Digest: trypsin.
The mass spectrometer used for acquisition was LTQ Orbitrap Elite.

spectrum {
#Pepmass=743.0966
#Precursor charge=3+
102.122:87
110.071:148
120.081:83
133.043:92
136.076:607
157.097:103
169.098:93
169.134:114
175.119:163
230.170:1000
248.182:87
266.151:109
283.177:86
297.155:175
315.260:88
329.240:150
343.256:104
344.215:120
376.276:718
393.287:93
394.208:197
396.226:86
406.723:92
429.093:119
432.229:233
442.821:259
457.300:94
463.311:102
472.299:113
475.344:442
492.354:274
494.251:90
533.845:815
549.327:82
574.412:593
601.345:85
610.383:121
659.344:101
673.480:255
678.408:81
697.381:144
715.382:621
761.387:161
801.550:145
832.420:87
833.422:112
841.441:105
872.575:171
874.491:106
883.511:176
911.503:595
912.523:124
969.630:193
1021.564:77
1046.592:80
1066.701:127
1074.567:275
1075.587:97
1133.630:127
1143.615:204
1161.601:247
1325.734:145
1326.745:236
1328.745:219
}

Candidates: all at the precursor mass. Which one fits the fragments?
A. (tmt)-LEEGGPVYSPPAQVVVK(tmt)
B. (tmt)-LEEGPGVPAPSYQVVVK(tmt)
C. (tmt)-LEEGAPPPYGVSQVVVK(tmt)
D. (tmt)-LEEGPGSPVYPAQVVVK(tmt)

Answer: A

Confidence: firm, 99%
Fragment matches:
376.28 y1
475.34 y2
574.41 y3
673.48 y4
872.58 y6
969.63 y7
533.85 y8^2
343.26 b1
472.30 b2
601.35 b3
715.38 b5
911.50 b7
1074.57 b8
1161.60 b9
315.26 a1
883.51 a7
169.10 PA internal
266.15 PPA internal
297.16 PAQ internal
394.21 PPAQ internal
396.23 PAQV internal
136.08 imm Y
230.17 cleaved tag